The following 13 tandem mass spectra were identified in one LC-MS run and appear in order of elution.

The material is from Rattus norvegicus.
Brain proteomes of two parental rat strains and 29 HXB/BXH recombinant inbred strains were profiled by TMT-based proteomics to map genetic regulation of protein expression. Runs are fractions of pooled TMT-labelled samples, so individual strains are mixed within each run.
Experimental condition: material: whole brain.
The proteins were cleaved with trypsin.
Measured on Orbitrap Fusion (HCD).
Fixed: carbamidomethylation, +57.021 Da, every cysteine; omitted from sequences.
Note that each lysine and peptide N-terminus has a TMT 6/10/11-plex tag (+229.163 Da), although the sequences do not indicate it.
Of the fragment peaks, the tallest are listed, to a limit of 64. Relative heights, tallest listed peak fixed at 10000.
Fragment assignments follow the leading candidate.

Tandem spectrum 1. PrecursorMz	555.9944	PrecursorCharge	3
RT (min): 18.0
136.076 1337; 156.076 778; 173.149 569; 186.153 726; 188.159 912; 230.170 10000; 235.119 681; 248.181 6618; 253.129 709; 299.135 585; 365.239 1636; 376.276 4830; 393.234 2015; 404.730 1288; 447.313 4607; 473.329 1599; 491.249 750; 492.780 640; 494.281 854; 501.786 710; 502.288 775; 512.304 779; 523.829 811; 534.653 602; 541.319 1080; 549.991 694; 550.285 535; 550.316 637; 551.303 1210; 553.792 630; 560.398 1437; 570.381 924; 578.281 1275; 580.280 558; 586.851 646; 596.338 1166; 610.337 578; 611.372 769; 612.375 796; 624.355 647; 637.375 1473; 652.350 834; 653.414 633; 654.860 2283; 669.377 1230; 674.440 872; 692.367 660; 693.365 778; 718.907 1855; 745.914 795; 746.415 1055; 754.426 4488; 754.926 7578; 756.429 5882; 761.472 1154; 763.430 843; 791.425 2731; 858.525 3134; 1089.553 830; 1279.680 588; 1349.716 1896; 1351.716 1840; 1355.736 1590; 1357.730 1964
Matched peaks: {"y1 +K": 376.276, "y2 +A": 447.313, "y3 +L": 560.398, "y4 +N": 674.440, "y5 +S": 761.472, "y6 +P": 858.525, "y9^2 +GTR": 586.851, "y10^2 +T": 637.375, "b1 +Y": 393.234, "b2 +T": 494.281, "b3 +G": 551.303, "b4 +T": 652.350, "b5^2 +R": 404.730, "b8^2 +PSN": 553.792, "b9^2 +L": 610.337, "b5-17": 791.425, "b8-17": 1089.553, "a1": 365.239, "a4": 624.355, "precursor-18^3": 549.991, "precursor-17^3": 550.316, "PSN internal": 299.135, "imm(Y)": 136.076, "tag ion": 230.170}
Assignment: YTGTRPSNLAK
Estimated confidence: confident
Precursor mass error: -0.1 ppm; Observed mass: 1664.961 Da; Residues the ladder does not order: none

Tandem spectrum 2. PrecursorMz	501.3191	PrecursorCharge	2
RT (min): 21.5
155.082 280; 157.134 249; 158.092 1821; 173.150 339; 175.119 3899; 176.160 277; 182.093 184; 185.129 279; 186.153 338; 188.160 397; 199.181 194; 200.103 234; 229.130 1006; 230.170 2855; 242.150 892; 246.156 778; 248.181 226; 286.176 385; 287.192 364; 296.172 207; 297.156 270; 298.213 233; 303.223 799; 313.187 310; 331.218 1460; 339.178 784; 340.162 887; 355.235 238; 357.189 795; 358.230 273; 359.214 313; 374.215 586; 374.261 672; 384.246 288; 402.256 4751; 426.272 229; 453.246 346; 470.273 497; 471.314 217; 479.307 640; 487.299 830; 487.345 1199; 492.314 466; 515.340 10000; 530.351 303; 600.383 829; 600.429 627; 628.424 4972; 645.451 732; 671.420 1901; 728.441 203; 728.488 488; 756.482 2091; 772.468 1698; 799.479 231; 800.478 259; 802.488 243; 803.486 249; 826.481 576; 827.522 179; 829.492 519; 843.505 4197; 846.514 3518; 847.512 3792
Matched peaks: {"y1 +R": 175.119, "y2 +A": 246.156, "y3 +Q": 374.215, "y4 +L": 487.299, "y5 +L": 600.383, "y6 +A": 671.420, "b1 +T": 331.218, "b2 +A": 402.256, "b3 +L": 515.340, "b4 +L": 628.424, "b5 +Q": 756.482, "b6 +A": 827.522, "y1-17": 158.092, "y2-17": 229.130, "y3-17": 357.189, "y4-17": 470.273, "b2-18": 384.246, "a1": 303.223, "a2": 374.261, "a3": 487.345, "a4": 600.429, "a5": 728.488, "precursor-18^2": 492.314, "AL-28 internal": 157.134, "AL internal": 185.129, "QA internal": 200.103, "LQ internal": 242.150, "ALL internal": 298.213, "LQA internal": 313.187, "LLQ internal": 355.235, "ALLQ internal": 426.272, "tag ion": 230.170}
Assignment: TALLQAR
Estimated confidence: fairly confident
Precursor mass error: +0.4 ppm; Observed mass: 1000.624 Da; Residues the ladder does not order: none

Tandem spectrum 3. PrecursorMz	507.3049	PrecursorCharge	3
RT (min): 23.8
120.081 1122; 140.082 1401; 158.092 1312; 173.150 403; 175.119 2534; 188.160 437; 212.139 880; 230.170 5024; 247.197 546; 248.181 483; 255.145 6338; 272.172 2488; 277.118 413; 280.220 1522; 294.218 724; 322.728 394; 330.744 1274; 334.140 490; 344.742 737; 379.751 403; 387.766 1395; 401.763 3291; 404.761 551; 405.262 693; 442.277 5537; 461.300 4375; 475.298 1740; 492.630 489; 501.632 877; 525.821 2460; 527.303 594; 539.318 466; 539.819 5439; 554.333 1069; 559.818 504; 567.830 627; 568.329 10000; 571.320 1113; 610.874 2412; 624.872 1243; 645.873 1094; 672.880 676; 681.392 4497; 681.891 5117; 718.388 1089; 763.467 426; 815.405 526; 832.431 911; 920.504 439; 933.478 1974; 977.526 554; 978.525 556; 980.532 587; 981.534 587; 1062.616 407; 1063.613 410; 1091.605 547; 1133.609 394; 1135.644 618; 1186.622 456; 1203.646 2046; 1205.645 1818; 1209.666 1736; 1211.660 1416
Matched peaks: {"y1 +R": 175.119, "y2 +P": 272.172, "y4 +GL": 442.277, "y5 +E": 571.320, "y6 +F": 718.388, "y7 +N": 832.431, "y8 +T": 933.478, "b1^2 +K": 294.218, "b2^2 +T": 344.742, "b3^2 +N": 401.763, "b4^2 +F": 475.298, "b5^2 +E": 539.819, "b6 +G": 1135.644, "b6^2": 568.329, "b7^2 +L": 624.872, "y1-17": 158.092, "y2-17": 255.145, "y7-17": 815.405, "b6-17^2": 559.818, "precursor-17^3": 501.632, "FE internal": 277.118, "FEG internal": 334.140, "imm(F)": 120.081, "tag ion": 230.170}
Assignment: KTNFEGLPR
Estimated confidence: confident
Precursor mass error: +0.3 ppm; Observed mass: 1518.893 Da; Residues the ladder does not order: none

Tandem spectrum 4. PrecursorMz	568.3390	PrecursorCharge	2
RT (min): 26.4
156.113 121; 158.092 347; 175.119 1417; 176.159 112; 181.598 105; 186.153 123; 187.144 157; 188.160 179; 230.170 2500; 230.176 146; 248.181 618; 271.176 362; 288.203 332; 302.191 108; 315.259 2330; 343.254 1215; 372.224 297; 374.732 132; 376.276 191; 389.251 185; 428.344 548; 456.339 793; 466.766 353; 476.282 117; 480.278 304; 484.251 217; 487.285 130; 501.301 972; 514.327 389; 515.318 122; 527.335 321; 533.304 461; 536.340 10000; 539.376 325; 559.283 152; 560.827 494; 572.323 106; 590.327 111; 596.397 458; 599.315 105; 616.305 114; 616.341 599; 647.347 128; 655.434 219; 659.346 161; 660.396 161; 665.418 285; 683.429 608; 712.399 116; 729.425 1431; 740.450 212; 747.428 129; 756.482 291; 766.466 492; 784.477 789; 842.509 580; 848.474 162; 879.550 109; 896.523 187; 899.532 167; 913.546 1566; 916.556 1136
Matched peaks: {"y1 +R": 175.119, "y2 +L": 288.203, "y3 +T": 389.251, "y4 +S": 476.282, "y5 +G": 533.304, "b1 +I": 343.254, "b2 +L": 456.339, "b4 +M[Oxidation]G": 660.396, "b5 +S": 747.428, "b6 +T": 848.474, "y1-17": 158.092, "y2-17": 271.176, "y3-17": 372.224, "y6-64": 616.341, "y7-64": 729.425, "b3-64": 539.376, "b4-64": 596.397, "b5-64": 683.429, "b6-64": 784.477, "a1": 315.259, "a2": 428.344, "precursor-64^2": 536.340, "tag ion": 230.170}
Assignment: ILM[Oxidation]GSTLR
Estimated confidence: confident
Precursor mass error: +0.1 ppm; Observed mass: 1134.663 Da; Residues the ladder does not order: none

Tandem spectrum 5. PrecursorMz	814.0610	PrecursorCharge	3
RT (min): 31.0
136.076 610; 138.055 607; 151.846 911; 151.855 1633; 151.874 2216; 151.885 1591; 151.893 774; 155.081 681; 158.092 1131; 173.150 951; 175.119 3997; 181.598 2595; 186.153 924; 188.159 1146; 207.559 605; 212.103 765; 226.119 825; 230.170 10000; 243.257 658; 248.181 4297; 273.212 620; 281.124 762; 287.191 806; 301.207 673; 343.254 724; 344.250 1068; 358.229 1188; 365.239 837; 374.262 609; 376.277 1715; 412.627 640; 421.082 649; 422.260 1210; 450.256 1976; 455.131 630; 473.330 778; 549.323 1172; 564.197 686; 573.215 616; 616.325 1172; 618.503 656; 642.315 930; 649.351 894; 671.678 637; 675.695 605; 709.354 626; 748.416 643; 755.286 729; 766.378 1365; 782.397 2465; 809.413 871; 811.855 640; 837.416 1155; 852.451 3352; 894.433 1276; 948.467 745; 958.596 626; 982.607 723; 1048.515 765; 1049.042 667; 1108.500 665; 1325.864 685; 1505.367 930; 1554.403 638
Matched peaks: {"y1 +R": 175.119, "y5": 642.315, "y7 +PL": 852.451, "b1 +G": 287.191, "b2 +Y": 450.256, "b3 +V": 549.323, "b4 +C": 709.354, "b5 +G": 766.378, "b6 +A": 837.416, "b7 +G": 894.433, "b9 +PG": 1048.515, "y1-17": 158.092, "a2": 422.260, "a6": 809.413, "GPG internal": 212.103, "AGP internal": 226.119, "imm(Y)": 136.076, "tag ion": 230.170}
Assignment: GYVCGAGPGEGPAADPLHQAMR
Estimated confidence: confident
Precursor mass error: -0.6 ppm; Observed mass: 2439.161 Da; Residues the ladder does not order: P8-G9, E10-D15, P16-L17, H18-M21

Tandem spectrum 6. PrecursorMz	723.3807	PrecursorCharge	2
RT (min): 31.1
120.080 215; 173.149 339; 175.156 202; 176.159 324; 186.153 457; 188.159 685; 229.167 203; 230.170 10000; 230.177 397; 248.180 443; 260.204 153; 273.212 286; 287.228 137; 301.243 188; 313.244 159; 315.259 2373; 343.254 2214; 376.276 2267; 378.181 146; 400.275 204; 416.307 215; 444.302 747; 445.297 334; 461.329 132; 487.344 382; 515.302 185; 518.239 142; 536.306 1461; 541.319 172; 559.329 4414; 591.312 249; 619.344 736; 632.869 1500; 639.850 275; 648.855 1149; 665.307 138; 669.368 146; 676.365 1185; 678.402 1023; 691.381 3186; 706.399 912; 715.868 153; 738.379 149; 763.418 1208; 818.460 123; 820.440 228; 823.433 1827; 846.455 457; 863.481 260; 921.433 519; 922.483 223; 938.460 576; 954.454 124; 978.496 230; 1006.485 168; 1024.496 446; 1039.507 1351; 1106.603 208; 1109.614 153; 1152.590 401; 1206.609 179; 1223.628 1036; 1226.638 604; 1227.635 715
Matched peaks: {"y1 +K": 376.276, "y2 +C": 536.306, "b1 +I": 343.254, "b2 +T": 444.302, "b3 +D": 559.329, "b4 +F": 706.399, "b5 +G": 763.418, "y3-64": 619.344, "y4-64": 676.365, "y5-64": 823.433, "y6-64": 938.460, "y7-64": 1039.507, "b3-18": 541.319, "b6-64": 846.455, "b7-64": 1006.485, "a1": 315.259, "a2": 416.307, "a4": 678.402, "precursor-64^2": 691.381, "imm(F)": 120.080, "tag ion": 230.170}
Assignment: ITDFGM[Oxidation]CK
Estimated confidence: confident
Precursor mass error: +0.6 ppm; Observed mass: 1444.747 Da; Residues the ladder does not order: none

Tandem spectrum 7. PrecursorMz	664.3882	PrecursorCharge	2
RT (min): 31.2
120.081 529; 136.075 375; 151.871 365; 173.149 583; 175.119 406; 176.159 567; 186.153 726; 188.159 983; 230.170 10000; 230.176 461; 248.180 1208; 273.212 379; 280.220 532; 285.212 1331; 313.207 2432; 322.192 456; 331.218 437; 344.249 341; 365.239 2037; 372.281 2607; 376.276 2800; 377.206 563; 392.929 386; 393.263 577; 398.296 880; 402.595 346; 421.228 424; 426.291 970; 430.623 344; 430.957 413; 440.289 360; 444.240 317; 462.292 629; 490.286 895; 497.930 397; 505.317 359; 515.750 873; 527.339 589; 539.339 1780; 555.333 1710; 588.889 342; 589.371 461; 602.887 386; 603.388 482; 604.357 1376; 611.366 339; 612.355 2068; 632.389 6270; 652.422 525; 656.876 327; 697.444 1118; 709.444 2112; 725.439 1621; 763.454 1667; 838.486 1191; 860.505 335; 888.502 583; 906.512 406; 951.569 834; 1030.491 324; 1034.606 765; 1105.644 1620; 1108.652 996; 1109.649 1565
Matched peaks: {"y1 +K": 376.276, "y2 +Y": 539.339, "y3 +L": 652.422, "y4 +G": 709.444, "y5 +E": 838.486, "y6 +I": 951.569, "b1 +M[Oxidation]": 377.206, "b2 +I": 490.286, "b2-64": 426.291, "b3-64": 555.333, "b4-64": 612.355, "b5-64": 725.439, "b6-64": 888.502, "a2": 462.292, "precursor-64^2": 632.389, "imm(Y)": 136.075, "tag ion": 230.170}
Assignment: M[Oxidation]IEGLYK
Estimated confidence: confident
Precursor mass error: -0.3 ppm; Observed mass: 1326.762 Da; Residues the ladder does not order: none

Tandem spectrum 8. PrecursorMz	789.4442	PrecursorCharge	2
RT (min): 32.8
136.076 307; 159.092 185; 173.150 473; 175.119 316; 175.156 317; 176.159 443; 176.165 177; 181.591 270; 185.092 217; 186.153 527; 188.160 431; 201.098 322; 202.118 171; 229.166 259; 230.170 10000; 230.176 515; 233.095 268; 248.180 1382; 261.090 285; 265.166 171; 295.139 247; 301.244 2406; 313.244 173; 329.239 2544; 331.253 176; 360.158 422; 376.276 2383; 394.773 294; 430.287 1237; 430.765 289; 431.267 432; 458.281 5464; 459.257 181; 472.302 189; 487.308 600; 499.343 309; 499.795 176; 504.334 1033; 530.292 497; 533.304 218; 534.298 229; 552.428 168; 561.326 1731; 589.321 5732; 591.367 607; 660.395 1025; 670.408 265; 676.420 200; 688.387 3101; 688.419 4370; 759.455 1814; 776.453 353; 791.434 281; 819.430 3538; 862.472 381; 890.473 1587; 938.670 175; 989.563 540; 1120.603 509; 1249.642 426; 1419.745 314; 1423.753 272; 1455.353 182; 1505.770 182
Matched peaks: {"y1 +K": 376.276, "y2 +Q": 504.334, "y3 +S": 591.367, "y4 +P": 688.419, "y5 +A": 759.455, "y7 +VM": 989.563, "y8 +M": 1120.603, "y9 +E": 1249.642, "b1 +V": 329.239, "b2 +E": 458.281, "b3 +M": 589.321, "b4 +V": 688.387, "b5 +M": 819.430, "b6 +A": 890.473, "y2-17": 487.308, "y4-18": 670.408, "a1": 301.244, "a2": 430.287, "a3": 561.326, "a4": 660.395, "a5": 791.434, "a6": 862.472, "PS internal": 185.092, "EM-28 internal": 233.095, "EM internal": 261.090, "EMV internal": 360.158, "tag ion": 230.170}
Assignment: VEMVMAPSQK
Estimated confidence: confident
Precursor mass error: +1.0 ppm; Observed mass: 1576.874 Da; Residues the ladder does not order: none

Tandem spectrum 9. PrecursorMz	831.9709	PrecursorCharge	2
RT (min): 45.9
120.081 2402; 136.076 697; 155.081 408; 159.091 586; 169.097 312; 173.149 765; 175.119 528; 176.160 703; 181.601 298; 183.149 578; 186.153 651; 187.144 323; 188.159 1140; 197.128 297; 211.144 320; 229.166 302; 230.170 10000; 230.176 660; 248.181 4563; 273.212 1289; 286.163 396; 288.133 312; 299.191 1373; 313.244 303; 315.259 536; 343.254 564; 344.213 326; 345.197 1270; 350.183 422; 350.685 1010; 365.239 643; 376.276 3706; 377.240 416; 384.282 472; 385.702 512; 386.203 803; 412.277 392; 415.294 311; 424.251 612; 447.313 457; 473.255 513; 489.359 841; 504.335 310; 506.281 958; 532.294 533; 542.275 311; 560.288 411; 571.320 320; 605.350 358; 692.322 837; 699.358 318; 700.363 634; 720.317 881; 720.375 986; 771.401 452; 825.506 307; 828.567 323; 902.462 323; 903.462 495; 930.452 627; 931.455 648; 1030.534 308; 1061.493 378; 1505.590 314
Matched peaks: {"y1 +K": 376.276, "y2 +L": 489.359, "b1 +D": 345.197, "b2 +Q": 473.255, "b3 +S": 560.288, "b4 +C": 720.317, "b6 +PL": 930.452, "b7 +M": 1061.493, "b3-18": 542.275, "a3": 532.294, "a4": 692.322, "a6": 902.462, "tag ion": 230.170, "b6 isotope": 931.455}
Assignment: DQSCPLMLLK
Estimated confidence: confident
Precursor mass error: +1.3 ppm; Observed mass: 1661.927 Da; Residues the ladder does not order: P5-L6

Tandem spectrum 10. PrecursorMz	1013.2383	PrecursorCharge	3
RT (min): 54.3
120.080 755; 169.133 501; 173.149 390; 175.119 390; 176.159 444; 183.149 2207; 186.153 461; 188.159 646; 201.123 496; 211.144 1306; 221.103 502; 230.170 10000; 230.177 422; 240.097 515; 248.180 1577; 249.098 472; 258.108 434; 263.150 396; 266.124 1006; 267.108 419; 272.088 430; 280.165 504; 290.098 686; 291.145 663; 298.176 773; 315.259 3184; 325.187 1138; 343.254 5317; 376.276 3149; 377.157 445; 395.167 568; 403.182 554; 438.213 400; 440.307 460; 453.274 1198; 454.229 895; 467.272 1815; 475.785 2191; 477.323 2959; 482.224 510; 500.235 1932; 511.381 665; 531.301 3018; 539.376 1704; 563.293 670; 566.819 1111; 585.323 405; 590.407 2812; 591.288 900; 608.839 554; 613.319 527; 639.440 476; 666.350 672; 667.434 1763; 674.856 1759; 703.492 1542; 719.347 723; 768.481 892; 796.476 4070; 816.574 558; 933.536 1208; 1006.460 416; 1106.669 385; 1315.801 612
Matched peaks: {"y1 +K": 376.276, "y2 +T": 477.323, "y3 +L": 590.407, "y4 +I": 703.492, "y5 +I": 816.574, "y10": 1315.801, "b1 +I": 343.254, "b2 +P": 440.307, "b3 +V": 539.376, "b4 +Q": 667.434, "b5 +E": 796.476, "b6 +H": 933.536, "b6^2": 467.272, "b7^2 +Q": 531.301, "b8^2 +A": 566.819, "b10^2 +TD": 674.856, "b10-17^2": 666.350, "a1": 315.259, "a3": 511.381, "a4": 639.440, "a5": 768.481, "LP-28 internal": 183.149, "LS internal": 201.123, "LP internal": 211.144, "QE-18 internal": 240.097, "EH-18 internal": 249.098, "QE internal": 258.108, "HQ internal": 266.124, "EH internal": 267.108, "SSD-18 internal": 272.088, "PLS-18 internal": 280.165, "SSD internal": 290.098, "PLS internal": 298.176, "PVQ internal": 325.187, "QEH-18 internal": 377.157, "QEH internal": 395.167, "LSSD internal": 403.182, "HQAT internal": 438.213, "PVQE internal": 454.229, "PLSSD internal": 500.235, "PVQEH internal": 591.288, "PLSSDI internal": 613.319, "PVQEHQ internal": 719.347, "imm(F)": 120.080, "tag ion": 230.170}
Assignment: IPVQEHQATDFNLPLSSDIILTK
Estimated confidence: confident
Precursor mass error: +1.0 ppm; Observed mass: 3036.693 Da; Residues the ladder does not order: T9-D10, F11-L13, P14-D18

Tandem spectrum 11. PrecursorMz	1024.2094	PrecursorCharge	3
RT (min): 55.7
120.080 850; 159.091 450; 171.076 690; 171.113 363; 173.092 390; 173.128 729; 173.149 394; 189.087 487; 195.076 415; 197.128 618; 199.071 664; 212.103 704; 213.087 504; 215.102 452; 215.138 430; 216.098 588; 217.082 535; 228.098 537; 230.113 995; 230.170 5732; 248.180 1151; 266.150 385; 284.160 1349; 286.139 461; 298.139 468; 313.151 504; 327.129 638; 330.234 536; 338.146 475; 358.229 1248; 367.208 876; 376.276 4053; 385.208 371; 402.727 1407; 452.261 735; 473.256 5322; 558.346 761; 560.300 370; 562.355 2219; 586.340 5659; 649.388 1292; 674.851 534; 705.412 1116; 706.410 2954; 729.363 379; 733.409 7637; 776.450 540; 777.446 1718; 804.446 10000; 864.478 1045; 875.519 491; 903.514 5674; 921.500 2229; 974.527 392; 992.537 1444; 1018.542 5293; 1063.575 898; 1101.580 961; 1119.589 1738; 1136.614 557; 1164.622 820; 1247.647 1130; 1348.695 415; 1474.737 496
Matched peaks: {"y1 +K": 376.276, "y2 +W": 562.355, "y3 +S": 649.388, "y4 +G": 706.410, "y5 +A": 777.446, "y6 +S": 864.478, "y7 +G": 921.500, "y8 +A": 992.537, "y9 +A": 1063.575, "y10 +T": 1164.622, "b1 +Q": 358.229, "b2 +D": 473.256, "b3 +L": 586.340, "b4 +F": 733.409, "b5 +A": 804.446, "b6 +V": 903.514, "b7 +D": 1018.542, "b8 +T": 1119.589, "b9 +Q": 1247.647, "b10 +T": 1348.695, "y8-18": 974.527, "b8-18": 1101.580, "b12-18": 1474.737, "a1": 330.234, "a3": 558.346, "a4": 705.412, "a5": 776.450, "a6": 875.519, "TS-18 internal": 171.076, "AV internal": 171.113, "TA internal": 173.092, "TS internal": 189.087, "IT-18 internal": 197.128, "DT-18 internal": 199.071, "TQ-18 internal": 212.103, "VD internal": 215.102, "IT internal": 215.138, "AGS internal": 216.098, "DT internal": 217.082, "TQ internal": 230.113, "AVD internal": 286.139, "imm(F)": 120.080, "imm(W)": 159.091, "tag ion": 230.170}
Assignment: QDLFAVDTQTGSITSLTAAGSAGSWK
Estimated confidence: confident
Precursor mass error: +1.3 ppm; Observed mass: 3069.606 Da; Residues the ladder does not order: G11-L16

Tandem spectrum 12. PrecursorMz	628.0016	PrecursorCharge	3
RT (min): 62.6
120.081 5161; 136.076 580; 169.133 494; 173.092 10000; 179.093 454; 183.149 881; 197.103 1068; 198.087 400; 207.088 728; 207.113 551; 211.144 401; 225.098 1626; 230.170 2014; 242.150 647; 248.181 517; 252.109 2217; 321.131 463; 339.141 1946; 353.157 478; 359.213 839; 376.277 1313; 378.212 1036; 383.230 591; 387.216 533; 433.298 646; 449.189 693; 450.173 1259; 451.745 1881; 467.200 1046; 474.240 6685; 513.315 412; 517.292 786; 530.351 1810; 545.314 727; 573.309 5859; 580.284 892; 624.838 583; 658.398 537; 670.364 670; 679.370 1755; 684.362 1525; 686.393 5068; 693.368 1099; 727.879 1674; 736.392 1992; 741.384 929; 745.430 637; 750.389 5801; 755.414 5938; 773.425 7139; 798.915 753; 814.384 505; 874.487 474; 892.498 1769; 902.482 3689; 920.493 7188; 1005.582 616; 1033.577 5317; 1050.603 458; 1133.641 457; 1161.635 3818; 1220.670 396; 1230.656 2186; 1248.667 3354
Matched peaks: {"y2 +GP": 173.092, "y4 +PL": 383.230, "b1 +E": 359.213, "b2 +D": 474.240, "b3 +V": 573.309, "b4 +L": 686.393, "b5 +S": 773.425, "b6 +F": 920.493, "b7 +I": 1033.577, "b8 +Q": 1161.635, "b9 +S": 1248.667, "b10^2 +H": 693.368, "b11^2 +N": 750.389, "b12^2 +P": 798.915, "b5-18": 755.414, "b6-18": 902.482, "b9-18": 1230.656, "b10-18^2": 684.362, "b11-18^2": 741.384, "a3": 545.314, "a4": 658.398, "a5": 745.430, "a6": 892.498, "a7": 1005.582, "a8": 1133.641, "a9": 1220.670, "PL-28 internal": 183.149, "SH-28 internal": 197.103, "SH-18 internal": 207.088, "PL internal": 211.144, "SH internal": 225.098, "IQ internal": 242.150, "HN internal": 252.109, "SHN-18 internal": 321.131, "SHN internal": 339.141, "QSH internal": 353.157, "QSHN internal": 467.200, "imm(F)": 120.081, "tag ion": 230.170}
Assignment: EDVLSFIQSHNPLGP
Estimated confidence: confident
Precursor mass error: -0.3 ppm; Observed mass: 1880.983 Da; Residues the ladder does not order: G14-P15

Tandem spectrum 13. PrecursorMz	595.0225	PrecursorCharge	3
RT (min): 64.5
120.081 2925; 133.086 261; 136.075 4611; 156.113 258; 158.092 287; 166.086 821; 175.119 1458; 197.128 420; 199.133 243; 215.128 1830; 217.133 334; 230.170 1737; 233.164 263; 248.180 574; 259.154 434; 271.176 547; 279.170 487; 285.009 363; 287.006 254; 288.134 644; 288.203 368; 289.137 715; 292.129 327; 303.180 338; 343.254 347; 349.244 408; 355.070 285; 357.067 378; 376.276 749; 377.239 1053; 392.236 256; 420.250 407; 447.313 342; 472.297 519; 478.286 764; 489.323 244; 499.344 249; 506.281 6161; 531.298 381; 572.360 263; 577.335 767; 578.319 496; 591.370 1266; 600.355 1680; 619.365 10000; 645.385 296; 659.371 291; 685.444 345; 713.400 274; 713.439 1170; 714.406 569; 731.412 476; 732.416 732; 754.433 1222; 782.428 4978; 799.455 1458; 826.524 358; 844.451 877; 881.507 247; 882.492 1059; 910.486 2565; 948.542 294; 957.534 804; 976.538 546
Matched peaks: {"y1 +R": 175.119, "y2 +L": 288.203, "y5 +LEE": 659.371, "y7 +GQ": 844.451, "y8 +L": 957.534, "b1 +L": 343.254, "b2 +E": 472.297, "b3 +Q": 600.355, "b4 +L": 713.439, "b5 +I": 826.524, "y1-17": 158.092, "y2-17": 271.176, "a3": 572.360, "a4": 685.444, "tag ion": 230.170}
Assignment: LEQLILGQLEELR
Estimated confidence: fairly confident
Precursor mass error: +0.2 ppm; Observed mass: 1782.046 Da; Residues the ladder does not order: G7-Q8, L9-E11